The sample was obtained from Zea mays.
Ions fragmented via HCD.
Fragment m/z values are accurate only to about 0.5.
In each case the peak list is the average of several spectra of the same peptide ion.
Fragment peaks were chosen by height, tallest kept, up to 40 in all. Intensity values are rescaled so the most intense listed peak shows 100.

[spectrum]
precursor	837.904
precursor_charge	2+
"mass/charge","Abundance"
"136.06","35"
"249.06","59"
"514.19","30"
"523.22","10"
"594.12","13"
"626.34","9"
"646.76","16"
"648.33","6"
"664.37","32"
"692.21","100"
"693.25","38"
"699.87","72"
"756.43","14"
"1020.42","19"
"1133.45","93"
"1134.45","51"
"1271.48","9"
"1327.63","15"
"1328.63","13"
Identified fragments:
y7 692.21
y11 1133.45
y13 +GH 1327.63
y13 2+ 664.37
y14 2+ +A 699.87
y15 2+ +I 756.43
a2 249.06
a5 514.19
y7 13C 693.25
y11 13C 1134.45
y13 13C 1328.63
Matches:
- YIAGHNDVIGGC(cam)VSGR	probable
PTMs: carbamidomethylation on C12
Matched intensity: 82%
Cleavages seen: 5 of 15